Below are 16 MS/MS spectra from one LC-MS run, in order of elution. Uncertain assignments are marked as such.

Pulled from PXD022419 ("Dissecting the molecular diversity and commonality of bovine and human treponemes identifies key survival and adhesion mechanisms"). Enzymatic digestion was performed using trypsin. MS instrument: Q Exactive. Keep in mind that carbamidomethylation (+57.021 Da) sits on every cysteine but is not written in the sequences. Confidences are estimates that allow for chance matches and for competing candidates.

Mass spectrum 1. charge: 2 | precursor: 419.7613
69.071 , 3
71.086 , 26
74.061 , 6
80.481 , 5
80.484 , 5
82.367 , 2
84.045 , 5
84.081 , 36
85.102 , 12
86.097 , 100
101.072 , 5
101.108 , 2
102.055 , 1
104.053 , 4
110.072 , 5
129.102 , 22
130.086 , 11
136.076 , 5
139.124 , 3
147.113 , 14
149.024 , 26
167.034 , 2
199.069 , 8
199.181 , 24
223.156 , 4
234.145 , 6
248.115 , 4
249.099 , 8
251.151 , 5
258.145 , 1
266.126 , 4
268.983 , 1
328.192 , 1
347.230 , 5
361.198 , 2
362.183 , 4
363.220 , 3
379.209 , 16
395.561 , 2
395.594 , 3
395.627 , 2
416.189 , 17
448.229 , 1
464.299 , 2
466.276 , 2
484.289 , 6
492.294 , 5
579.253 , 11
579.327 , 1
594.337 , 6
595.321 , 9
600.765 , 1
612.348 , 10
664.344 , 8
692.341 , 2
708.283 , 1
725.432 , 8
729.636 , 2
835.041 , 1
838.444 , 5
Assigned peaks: 147.113 is y1+ +K, 234.145 is y2+ +S, 347.230 is y3+ +I, 484.289 is y4+ +H, 612.348 is y5+ +Q, 725.432 is y6+ +I, 363.220 is y6++, 492.294 is b4+, 129.102 is y1-H2O+, 130.086 is y1-NH3+, 466.276 is y4-H2O+, 594.337 is y5-H2O+, 595.321 is y5-NH3+, 199.181 is a2+, 464.299 is a4+, 223.156 is HI-CO internal, 251.151 is HI internal, 266.126 is QH internal, 379.209 is IQH internal, 84.045 is immonium Q-NH3, 84.081 is immonium K-NH3, 86.097 is immonium L/I, 101.072 is immonium Q, 101.108 is immonium K, 110.072 is immonium H
Putative IDs:
- IIQHISK: 99%

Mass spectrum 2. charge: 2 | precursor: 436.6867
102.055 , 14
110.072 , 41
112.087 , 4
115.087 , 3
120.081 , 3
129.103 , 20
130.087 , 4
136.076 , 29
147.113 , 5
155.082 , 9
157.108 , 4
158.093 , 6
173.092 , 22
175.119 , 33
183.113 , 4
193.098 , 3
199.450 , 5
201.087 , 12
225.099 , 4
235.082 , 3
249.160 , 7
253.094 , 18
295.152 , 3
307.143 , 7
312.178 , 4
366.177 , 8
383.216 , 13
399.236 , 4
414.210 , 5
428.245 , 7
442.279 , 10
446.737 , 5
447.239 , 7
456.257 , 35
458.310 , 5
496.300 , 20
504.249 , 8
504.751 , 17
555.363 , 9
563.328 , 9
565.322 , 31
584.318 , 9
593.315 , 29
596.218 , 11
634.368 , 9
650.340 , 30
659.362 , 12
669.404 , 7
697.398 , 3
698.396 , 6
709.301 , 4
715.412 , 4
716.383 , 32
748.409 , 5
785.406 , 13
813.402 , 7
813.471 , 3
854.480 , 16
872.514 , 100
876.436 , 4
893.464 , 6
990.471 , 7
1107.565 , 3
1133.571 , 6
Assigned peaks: 147.113 is y1+ +K, 307.143 is y2+ +C, 201.087 is b2+ +AE, 129.103 is y1-H2O+, 130.087 is y1-NH3+, 173.092 is a2+, 102.055 is immonium E, 120.081 is immonium F
Putative IDs:
- AEM(+15.99)FACK: 90%
Likely interfering peptide: REIGHGYLAHR (3+, m/z 436.90): 175.119 is y1+, 312.178 is y2+, 383.216 is y3+, 399.236 is b3+, 456.257 is b4+, 496.300 is y4+, 593.315 is b5+, 650.340 is b6+, 659.362 is y5+, 716.383 is y6+, 813.402 is b7+

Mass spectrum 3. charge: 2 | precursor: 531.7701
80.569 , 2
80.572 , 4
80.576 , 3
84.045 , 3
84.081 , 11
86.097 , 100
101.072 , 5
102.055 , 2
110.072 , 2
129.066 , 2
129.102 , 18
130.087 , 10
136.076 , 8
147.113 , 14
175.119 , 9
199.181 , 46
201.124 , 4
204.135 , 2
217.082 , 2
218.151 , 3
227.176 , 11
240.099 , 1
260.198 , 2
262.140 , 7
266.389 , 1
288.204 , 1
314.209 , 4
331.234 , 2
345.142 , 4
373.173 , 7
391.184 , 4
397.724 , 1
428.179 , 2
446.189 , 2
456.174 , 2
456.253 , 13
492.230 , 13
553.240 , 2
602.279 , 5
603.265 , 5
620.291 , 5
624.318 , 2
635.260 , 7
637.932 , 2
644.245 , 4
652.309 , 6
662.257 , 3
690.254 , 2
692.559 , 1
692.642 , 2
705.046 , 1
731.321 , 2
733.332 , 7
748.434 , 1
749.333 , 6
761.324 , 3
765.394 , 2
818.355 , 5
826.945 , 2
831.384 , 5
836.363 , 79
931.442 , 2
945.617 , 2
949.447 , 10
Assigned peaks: 147.113 is y1+ +K, 262.140 is y2+ +D, 391.184 is y3+ +E, 492.230 is y4+ +T, 620.291 is y5+ +Q, 749.333 is y6+ +E, 836.363 is y7+ +S, 949.447 is y8+ +L, 227.176 is b2+ +LL, 314.209 is b3+ +S, 129.102 is y1-H2O+, 130.087 is y1-NH3+, 373.173 is y3-H2O+, 602.279 is y5-H2O+, 603.265 is y5-NH3+, 731.321 is y6-H2O+, 818.355 is y7-H2O+, 931.442 is y8-H2O+, 199.181 is a2+, 201.124 is LS internal, 217.082 is SE internal, 345.142 is SEQ internal, 446.189 is SEQT internal, 84.045 is immonium E-H2O, 84.081 is immonium K-NH3, 86.097 is immonium L/I, 101.072 is immonium Q, 102.055 is immonium E
Putative IDs:
- LLSEQTEDK: 99%

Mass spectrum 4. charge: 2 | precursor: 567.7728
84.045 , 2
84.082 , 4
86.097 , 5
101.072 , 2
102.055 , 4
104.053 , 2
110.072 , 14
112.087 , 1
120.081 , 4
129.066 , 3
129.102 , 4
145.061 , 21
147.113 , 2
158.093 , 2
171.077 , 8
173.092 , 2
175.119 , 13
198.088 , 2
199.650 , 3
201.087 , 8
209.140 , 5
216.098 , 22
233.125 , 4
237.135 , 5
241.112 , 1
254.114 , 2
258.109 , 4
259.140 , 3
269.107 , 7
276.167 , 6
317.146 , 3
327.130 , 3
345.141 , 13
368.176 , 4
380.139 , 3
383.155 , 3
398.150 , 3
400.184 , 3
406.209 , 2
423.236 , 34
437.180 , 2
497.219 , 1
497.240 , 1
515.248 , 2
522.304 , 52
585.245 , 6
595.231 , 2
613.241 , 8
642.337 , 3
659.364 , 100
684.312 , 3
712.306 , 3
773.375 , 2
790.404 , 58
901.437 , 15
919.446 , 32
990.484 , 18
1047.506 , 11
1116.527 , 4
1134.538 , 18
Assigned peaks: 175.119 is y1+ +R, 276.167 is y2+ +T, 423.236 is y3+ +F, 522.304 is y4+ +V, 659.364 is y5+ +H, 790.404 is y6+ +M, 919.446 is y7+ +E, 990.484 is y8+ +A, 1047.506 is y9+ +G, 145.061 is b2+ +SG, 216.098 is b3+ +A, 345.141 is b4+ +E, 613.241 is b6+ +MH, 712.306 is b7+ +V, 158.093 is y1-NH3+, 259.140 is y2-NH3+, 406.209 is y3-NH3+, 642.337 is y5-NH3+, 773.375 is y6-NH3+, 901.437 is y7-H2O+, 515.248 is y9-H2O++, 198.088 is b3-H2O+, 327.130 is b4-H2O+, 595.231 is b6-H2O+, 317.146 is a4+, 585.245 is a6+, 684.312 is a7+, 1134.538 is precursor+, 101.072 is GA-CO internal, 129.066 is GA internal, 173.092 is AE-CO internal, 201.087 is AE internal, 209.140 is HV-CO internal, 237.135 is HV internal, 241.112 is MH-CO internal, 258.109 is GAE internal, 269.107 is MH internal, 368.176 is MHV internal, 380.139 is EMH-H2O internal, 398.150 is EMH internal, 497.219 is EMHV internal, 84.045 is immonium E-H2O, 102.055 is immonium E, 104.053 is immonium M, 110.072 is immonium H, 112.087 is immonium R-NH3, 120.081 is immonium F
Putative IDs:
- SGAEMHVFTR: 99%

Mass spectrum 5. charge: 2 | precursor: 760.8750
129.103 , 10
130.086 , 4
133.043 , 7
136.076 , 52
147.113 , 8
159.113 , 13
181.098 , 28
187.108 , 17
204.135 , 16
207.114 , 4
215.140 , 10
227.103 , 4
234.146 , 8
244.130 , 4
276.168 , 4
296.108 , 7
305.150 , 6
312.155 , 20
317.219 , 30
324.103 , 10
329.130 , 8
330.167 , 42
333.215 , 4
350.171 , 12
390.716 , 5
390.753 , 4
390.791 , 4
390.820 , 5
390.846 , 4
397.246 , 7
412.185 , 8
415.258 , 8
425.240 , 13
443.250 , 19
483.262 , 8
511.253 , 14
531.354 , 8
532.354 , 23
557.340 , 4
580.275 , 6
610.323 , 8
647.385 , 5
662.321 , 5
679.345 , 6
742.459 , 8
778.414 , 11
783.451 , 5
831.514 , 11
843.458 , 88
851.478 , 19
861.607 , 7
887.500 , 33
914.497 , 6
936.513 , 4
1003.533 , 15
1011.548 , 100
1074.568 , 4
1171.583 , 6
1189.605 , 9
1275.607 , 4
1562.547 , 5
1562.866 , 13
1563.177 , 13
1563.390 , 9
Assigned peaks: 147.113 is y1+ +K, 234.146 is y2+ +S, 333.215 is y3+ +V, 843.458 is y8+, 914.497 is y9+ +A, 1011.548 is y10+ +P, 1171.583 is y11+ +C, 187.108 is b2+ +SV, 350.171 is b3+ +Y, 129.103 is y1-H2O+, 130.086 is y1-NH3+, 415.258 is y4-NH3+, 159.113 is a2+, 329.130 is CPA internal, 412.185 is APEN internal, 511.253 is PENAV internal, 580.275 is PAPENA internal, 610.323 is PENAVV internal, 133.043 is immonium C(cam), 136.076 is immonium Y
Putative IDs:
- SVYCPAPENAVVSK: 99%

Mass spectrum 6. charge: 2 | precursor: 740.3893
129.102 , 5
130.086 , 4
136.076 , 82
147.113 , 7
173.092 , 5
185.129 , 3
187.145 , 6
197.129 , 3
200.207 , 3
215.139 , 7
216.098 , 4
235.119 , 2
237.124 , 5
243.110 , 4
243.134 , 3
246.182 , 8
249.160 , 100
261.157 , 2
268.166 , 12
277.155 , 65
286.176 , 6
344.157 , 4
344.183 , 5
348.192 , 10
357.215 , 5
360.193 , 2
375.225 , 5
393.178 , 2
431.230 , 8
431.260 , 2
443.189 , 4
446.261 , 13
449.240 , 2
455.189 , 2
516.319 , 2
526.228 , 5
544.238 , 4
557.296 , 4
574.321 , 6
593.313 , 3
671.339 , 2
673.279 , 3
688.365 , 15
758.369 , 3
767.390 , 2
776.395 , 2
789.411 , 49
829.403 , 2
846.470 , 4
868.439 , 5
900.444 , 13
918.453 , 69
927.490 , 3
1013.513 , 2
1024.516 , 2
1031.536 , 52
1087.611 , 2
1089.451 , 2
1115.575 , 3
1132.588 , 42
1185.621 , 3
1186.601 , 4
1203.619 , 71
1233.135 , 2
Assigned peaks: 147.113 is y1+ +K, 246.182 is y2+ +V, 375.225 is y3+ +E, 446.261 is y4+ +A, 574.321 is y5+ +Q, 688.365 is y6+ +N, 789.411 is y7+ +T, 918.453 is y8+ +E, 1031.536 is y9+ +L, 1132.588 is y10+ +T, 1203.619 is y11+ +A, 277.155 is b2+ +YL, 348.192 is b3+ +A, 449.240 is b4+ +T, 129.102 is y1-H2O+, 130.086 is y1-NH3+, 357.215 is y3-H2O+, 557.296 is y5-NH3+, 671.339 is y6-NH3+, 900.444 is y8-H2O+, 1185.621 is y11-H2O+, 1186.601 is y11-NH3+, 593.313 is y11-H2O++, 431.230 is b4-H2O+, 249.160 is a2+, 173.092 is AT internal, 185.129 is LA internal, 187.145 is TL-CO internal, 197.129 is TL-H2O internal, 215.139 is TL internal, 216.098 is TN internal, 243.110 is NQ internal, 243.134 is LE internal, 268.166 is LAT-H2O internal, 286.176 is LAT internal, 344.157 is TNQ internal, 344.183 is TLE internal, 443.189 is NQAE internal, 136.076 is immonium Y
Putative IDs:
- YLATLETNQAEVK: 99%

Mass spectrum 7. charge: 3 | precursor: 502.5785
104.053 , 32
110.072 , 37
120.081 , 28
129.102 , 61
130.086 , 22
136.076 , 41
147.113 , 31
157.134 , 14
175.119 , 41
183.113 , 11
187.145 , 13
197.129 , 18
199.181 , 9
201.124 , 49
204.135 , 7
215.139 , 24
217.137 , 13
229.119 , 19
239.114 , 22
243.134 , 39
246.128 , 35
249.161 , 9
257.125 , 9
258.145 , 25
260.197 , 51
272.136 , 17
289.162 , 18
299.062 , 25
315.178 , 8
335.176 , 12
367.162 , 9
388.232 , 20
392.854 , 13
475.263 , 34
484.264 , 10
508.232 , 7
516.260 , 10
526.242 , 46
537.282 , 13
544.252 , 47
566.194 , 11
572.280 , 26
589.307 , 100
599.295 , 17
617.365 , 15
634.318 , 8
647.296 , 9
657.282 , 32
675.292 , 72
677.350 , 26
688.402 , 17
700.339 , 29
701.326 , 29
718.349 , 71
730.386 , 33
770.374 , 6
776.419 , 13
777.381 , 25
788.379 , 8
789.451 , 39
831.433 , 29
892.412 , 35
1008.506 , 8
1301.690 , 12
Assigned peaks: 175.119 is y1+ +R, 289.162 is y2+ +N, 388.232 is y3+ +V, 475.263 is y4+ +S, 589.307 is y5+ +N, 718.349 is y6+ +E, 831.433 is y7+ +L, 239.114 is b2+ +HT, 544.252 is b5+ +FSA, 675.292 is b6+ +M, 788.379 is b7+ +L, 272.136 is y2-NH3+, 572.280 is y5-NH3+, 700.339 is y6-H2O+, 701.326 is y6-NH3+, 526.242 is b5-H2O+, 657.282 is b6-H2O+, 770.374 is b7-H2O+, 516.260 is a5+, 647.296 is a6+, 215.139 is LE-CO internal, 243.134 is LE internal, 104.053 is immonium M, 110.072 is immonium H, 120.081 is immonium F
Putative IDs:
- HTFSAMLENSVNR: 99%

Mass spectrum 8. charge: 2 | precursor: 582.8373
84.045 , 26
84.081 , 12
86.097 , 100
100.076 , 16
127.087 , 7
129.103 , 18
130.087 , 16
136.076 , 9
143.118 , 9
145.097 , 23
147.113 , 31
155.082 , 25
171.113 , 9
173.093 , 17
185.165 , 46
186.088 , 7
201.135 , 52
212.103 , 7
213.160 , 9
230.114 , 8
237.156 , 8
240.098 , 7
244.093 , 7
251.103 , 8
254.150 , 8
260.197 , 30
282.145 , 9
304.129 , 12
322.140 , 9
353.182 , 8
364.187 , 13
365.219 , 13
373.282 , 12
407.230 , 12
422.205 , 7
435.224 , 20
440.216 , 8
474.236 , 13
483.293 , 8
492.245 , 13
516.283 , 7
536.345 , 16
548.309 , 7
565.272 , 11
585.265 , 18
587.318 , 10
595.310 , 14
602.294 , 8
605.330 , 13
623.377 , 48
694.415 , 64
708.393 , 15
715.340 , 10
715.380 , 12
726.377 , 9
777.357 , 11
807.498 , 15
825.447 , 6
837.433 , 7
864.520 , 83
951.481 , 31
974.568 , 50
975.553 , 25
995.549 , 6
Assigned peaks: 147.113 is y1+ +K, 260.197 is y2+ +I, 373.282 is y3+ +I, 536.345 is y4+ +Y, 623.377 is y5+ +S, 694.415 is y6+ +A, 807.498 is y7+ +L, 864.520 is y8+ +G, 173.093 is b2+ +AT, 129.103 is y1-H2O+, 130.087 is y1-NH3+, 974.568 is y9-H2O+, 975.553 is y9-NH3+, 155.082 is b2-H2O+, 145.097 is a2+, 143.118 is GL-CO internal, 171.113 is GL internal, 186.088 is QG internal, 212.103 is TQ-H2O internal, 230.114 is TQ internal, 251.103 is SY internal, 304.129 is ASY-H2O internal, 322.140 is ASY internal, 364.187 is SYI internal, 435.224 is LASY internal, 84.045 is immonium Q-NH3, 84.081 is immonium K-NH3, 86.097 is immonium L/I, 136.076 is immonium Y
Putative IDs:
- ATQGLASYIIK: 99%

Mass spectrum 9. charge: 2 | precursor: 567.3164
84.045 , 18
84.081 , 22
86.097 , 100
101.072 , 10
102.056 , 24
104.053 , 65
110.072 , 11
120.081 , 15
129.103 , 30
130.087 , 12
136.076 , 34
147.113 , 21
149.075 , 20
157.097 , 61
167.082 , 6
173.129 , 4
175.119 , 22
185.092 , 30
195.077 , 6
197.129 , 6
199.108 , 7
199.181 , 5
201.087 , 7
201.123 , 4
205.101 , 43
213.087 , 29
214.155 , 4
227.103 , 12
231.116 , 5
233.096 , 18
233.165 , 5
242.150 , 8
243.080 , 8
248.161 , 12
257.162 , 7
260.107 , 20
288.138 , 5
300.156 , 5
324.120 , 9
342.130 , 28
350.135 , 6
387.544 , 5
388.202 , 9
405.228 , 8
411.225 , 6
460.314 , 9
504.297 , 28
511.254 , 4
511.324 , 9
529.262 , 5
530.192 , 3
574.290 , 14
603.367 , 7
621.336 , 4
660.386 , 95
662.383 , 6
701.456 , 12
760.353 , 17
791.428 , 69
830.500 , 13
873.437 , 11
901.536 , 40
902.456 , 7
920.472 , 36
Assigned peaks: 147.113 is y1+ +K, 460.314 is y4+ +SII, 701.456 is y6+ +LQ, 830.500 is y7+ +E, 901.536 is y8+ +A, 233.096 is b2+ +TM, 129.103 is y1-H2O+, 130.087 is y1-NH3+, 205.101 is a2+, 84.045 is immonium E-H2O, 84.081 is immonium K-NH3, 86.097 is immonium L/I, 101.072 is immonium Q, 102.056 is immonium E, 104.053 is immonium M
Putative IDs:
- TMAELQSIIK: 99%

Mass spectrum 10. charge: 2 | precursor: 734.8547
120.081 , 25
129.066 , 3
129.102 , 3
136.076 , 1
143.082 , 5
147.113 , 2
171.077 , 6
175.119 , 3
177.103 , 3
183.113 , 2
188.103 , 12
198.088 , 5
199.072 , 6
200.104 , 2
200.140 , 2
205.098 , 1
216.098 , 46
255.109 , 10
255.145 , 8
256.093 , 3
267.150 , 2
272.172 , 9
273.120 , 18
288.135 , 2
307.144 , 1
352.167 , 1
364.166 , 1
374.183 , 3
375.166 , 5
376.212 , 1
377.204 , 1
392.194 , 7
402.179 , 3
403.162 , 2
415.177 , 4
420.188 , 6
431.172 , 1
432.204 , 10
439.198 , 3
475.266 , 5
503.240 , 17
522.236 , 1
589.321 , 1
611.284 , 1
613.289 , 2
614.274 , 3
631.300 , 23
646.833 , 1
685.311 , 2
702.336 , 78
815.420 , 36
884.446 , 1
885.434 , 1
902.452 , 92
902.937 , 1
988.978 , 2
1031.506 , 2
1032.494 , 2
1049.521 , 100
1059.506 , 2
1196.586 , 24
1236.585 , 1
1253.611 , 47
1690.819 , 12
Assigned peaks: 175.119 is y1+ +R, 272.172 is y2+ +P, 432.204 is y3+ +C, 503.240 is y4+ +A, 631.300 is y5+ +Q, 702.336 is y6+ +A, 815.420 is y7+ +I, 902.452 is y8+ +S, 1049.521 is y9+ +F, 1196.586 is y10+ +F, 1253.611 is y11+ +G, 216.098 is b2+ +NT, 273.120 is b3+ +G, 420.188 is b4+ +F, 255.145 is y2-NH3+, 415.177 is y3-NH3+, 614.274 is y5-NH3+, 685.311 is y6-NH3+, 884.446 is y8-H2O+, 885.434 is y8-NH3+, 1031.506 is y9-H2O+, 1032.494 is y9-NH3+, 1236.585 is y11-NH3+, 198.088 is b2-H2O+, 199.072 is b2-NH3+, 255.109 is b3-H2O+, 256.093 is b3-NH3+, 402.179 is b4-H2O+, 403.162 is b4-NH3+, 188.103 is a2+, 392.194 is a4+, 177.103 is GF-CO internal, 200.104 is AQ internal, 205.098 is GF internal, 352.167 is GFF internal, 431.172 is AQAC internal, 439.198 is GFFS internal, 120.081 is immonium F
Putative IDs:
- NTGFFSIAQACPR: 99%

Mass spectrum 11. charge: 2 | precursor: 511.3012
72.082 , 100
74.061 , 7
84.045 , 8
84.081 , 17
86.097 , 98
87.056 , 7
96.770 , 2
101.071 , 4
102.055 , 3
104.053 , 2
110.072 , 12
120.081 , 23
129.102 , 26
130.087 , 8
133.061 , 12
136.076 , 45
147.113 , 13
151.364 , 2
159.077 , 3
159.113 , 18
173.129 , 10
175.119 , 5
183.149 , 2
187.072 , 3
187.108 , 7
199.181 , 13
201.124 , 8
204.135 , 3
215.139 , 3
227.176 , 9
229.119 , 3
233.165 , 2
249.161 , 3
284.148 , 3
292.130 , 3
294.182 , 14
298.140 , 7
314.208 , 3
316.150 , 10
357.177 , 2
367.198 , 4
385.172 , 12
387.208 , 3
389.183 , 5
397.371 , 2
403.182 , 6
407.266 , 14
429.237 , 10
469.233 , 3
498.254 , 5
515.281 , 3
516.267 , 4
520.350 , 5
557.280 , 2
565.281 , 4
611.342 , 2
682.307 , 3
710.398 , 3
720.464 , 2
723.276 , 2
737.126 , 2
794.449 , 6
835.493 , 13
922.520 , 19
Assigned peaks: 147.113 is y1+ +K, 294.182 is y2+ +F, 407.266 is y3+ +I, 520.350 is y4+ +I, 720.464 is y6+ +SL, 835.493 is y7+ +D, 922.520 is y8+ +S, 187.108 is b2+ +VS, 129.102 is y1-H2O+, 130.087 is y1-NH3+, 159.113 is a2+, 173.129 is SL-CO internal, 199.181 is LI-CO internal, 201.124 is SL internal, 227.176 is LI internal, 298.140 is DSL-H2O internal, 314.208 is SLI internal, 316.150 is DSL internal, 403.182 is SDSL internal, 429.237 is DSLI internal, 72.082 is immonium V, 84.081 is immonium K-NH3, 86.097 is immonium L/I, 120.081 is immonium F
Putative IDs:
- VSDSLIIFK: 99%

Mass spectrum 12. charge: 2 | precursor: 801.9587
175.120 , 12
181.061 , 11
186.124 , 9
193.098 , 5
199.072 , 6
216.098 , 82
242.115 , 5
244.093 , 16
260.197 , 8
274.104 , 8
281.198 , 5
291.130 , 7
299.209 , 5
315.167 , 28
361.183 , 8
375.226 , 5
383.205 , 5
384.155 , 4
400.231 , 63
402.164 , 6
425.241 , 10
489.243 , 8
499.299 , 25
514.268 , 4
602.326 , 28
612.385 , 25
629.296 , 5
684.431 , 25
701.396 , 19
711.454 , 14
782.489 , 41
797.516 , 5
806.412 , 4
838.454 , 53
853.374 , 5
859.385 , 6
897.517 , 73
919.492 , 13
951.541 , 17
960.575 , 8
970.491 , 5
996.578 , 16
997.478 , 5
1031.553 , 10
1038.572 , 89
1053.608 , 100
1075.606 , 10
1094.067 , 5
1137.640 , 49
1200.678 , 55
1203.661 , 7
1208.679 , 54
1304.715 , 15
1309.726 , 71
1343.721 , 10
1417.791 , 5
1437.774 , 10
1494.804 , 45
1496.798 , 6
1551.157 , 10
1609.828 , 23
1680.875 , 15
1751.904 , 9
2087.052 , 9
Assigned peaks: 260.197 is y2+ +IK, 375.226 is y3+ +D, 684.431 is y6+ +PLV, 797.516 is y7+ +L, 960.575 is y8+ +Y, 1075.606 is y9+ +D, 1203.661 is y10+ +Q, 1304.715 is y11+ +T, 1417.791 is y12+ +L, 186.124 is b2+ +GK, 299.209 is b3+ +L, 806.412 is b7+, 919.492 is b8+ +L, 1343.721 is b12+, 281.198 is b3-H2O+
Putative IDs:
- GKLTQDYLPLVDIK: 90%
Likely interfering peptide: SQVFSTAADGQTAVSIHVLQGER (3+, m/z 801.08): 175.120 is y1+, 216.098 is b2+, 315.167 is b3+, 361.183 is y3+, 489.243 is y4+, 602.326 is y5+, 701.396 is y6+, 838.454 is y7+, 951.541 is y8+, 1038.572 is y9+, 1137.640 is y10+, 1208.679 is y11+, 1309.726 is y12+, 1494.804 is y14+, 1609.828 is y15+, 1680.875 is y16+, 1751.904 is y17+, 2087.052 is y20+

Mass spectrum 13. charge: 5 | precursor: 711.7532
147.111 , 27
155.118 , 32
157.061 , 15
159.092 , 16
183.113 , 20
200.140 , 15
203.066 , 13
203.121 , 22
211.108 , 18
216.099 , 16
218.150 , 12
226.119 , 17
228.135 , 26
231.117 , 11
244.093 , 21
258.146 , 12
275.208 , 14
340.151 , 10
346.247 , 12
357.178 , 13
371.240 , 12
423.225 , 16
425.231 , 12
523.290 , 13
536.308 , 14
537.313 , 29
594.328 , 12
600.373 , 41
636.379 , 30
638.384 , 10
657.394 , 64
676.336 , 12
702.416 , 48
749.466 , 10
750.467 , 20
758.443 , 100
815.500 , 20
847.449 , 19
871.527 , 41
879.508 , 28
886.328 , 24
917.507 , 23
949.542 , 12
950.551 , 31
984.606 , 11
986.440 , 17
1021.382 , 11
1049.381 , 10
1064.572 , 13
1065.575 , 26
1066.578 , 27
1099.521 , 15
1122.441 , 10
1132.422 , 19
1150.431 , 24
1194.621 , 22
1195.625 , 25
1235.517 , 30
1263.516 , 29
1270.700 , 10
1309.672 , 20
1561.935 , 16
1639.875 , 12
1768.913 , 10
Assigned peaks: 147.111 is y1+ +K, 275.208 is y2+ +K, 346.247 is y3+ +A, 702.416 is y7+, 815.500 is y8+ +I, 231.117 is b2+ +VM, 203.121 is a2+
Putative IDs:
- VMAMAHEDAIFLHCLPSFHDTNTTIGADIAKK: 60%

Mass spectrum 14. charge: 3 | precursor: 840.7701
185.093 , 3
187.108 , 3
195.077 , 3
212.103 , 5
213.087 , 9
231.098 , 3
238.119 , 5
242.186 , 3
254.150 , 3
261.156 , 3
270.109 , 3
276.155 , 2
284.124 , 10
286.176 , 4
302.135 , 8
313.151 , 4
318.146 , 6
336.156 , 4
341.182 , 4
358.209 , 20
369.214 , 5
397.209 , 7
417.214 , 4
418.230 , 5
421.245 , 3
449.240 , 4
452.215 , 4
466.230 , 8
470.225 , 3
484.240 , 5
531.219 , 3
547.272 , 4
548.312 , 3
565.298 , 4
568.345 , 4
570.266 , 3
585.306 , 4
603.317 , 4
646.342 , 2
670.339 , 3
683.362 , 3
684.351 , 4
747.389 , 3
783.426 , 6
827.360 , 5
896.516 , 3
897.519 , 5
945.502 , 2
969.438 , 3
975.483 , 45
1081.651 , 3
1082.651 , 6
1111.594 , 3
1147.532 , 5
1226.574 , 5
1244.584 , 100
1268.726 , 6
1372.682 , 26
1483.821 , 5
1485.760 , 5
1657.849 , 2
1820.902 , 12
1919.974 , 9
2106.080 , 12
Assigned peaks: 276.155 is y2+ +EK, 418.230 is y4+ +AA, 547.272 is y5+ +E, 646.342 is y6+ +V, 747.389 is y7+ +T, 975.483 is y9+ +PM, 1147.532 is y11+ +GD, 1244.584 is y12+ +P, 1372.682 is y13+ +K, 1485.760 is y14+ +L, 1657.849 is y16+ +TA, 1820.902 is y17+ +Y, 1919.974 is y18+ +V, 2106.080 is y20+ +SV, 231.098 is b2+ +ET, 302.135 is b3+ +A, 1226.574 is y12-H2O+, 213.087 is b2-H2O+, 284.124 is b3-H2O+, 397.209 is b4-H2O+, 484.240 is b5-H2O+, 187.108 is SV internal, 242.186 is LK internal, 270.109 is PGD internal, 286.176 is TAL internal, 318.146 is YTA-H2O internal, 336.156 is YTA internal, 449.240 is SVVY internal
Putative IDs:
- ETALSVVYTALKPGDPMTVEAAEK: 99%

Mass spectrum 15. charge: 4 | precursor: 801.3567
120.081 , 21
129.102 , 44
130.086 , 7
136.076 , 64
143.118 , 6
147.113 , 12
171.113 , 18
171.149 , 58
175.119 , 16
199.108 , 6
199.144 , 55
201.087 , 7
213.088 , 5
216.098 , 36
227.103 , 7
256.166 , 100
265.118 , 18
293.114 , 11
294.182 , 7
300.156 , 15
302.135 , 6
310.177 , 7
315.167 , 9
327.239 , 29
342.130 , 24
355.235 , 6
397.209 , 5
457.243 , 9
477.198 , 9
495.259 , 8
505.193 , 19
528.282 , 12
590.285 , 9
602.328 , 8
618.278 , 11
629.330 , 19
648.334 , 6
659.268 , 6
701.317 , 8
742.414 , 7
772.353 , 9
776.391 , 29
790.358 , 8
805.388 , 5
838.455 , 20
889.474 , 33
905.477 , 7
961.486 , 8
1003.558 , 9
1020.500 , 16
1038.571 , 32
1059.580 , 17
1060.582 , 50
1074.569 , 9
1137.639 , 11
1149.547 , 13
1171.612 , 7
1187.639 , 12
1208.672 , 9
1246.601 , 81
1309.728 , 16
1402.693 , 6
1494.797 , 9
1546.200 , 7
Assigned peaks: 147.113 is y1+ +K, 310.177 is y2+ +Y, 495.259 is y4+ +AN, 805.388 is y6+ +YF, 293.114 is b2+ +YE, 129.102 is y1-H2O+, 130.086 is y1-NH3+, 265.118 is a2+, 120.081 is immonium F, 136.076 is immonium Y
Putative IDs:
- YEEDKNTYDEAETEKFLYEYFANYK: 60%
Likely interfering peptide: VVGVPEDYLTAYFK (2+, m/z 800.92): 199.144 is b2+, 256.166 is b3+, 294.182 is y2+, 355.235 is b4+, 457.243 is y3+, 528.282 is y4+, 629.330 is y5+, 742.414 is y6+, 905.477 is y7+, 1020.500 is y8+, 1149.547 is y9+, 1246.601 is y10+, 1402.693 is y12+

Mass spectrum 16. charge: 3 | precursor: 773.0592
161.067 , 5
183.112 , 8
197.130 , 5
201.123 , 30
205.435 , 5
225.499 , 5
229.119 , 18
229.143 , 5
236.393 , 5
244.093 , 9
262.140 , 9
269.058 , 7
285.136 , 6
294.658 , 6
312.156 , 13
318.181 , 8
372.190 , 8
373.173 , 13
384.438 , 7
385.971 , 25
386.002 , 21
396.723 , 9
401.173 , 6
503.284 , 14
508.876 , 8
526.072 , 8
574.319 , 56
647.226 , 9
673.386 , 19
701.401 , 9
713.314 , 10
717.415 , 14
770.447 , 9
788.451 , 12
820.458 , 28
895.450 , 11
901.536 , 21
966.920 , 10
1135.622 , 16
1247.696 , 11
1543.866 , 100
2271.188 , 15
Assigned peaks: 262.140 is y2+ +DK, 503.284 is y4+ +LQ, 574.319 is y5+ +A, 673.386 is y6+ +V, 820.458 is y7+ +F, 1247.696 is y11+, 229.119 is b2+ +EV, 713.314 is b6+, 372.190 is y3-H2O+, 373.173 is y3-NH3+, 201.123 is a2+, 318.181 is FVA internal
Putative IDs:
- EVYYSALDELSNLFVALQDK: 90%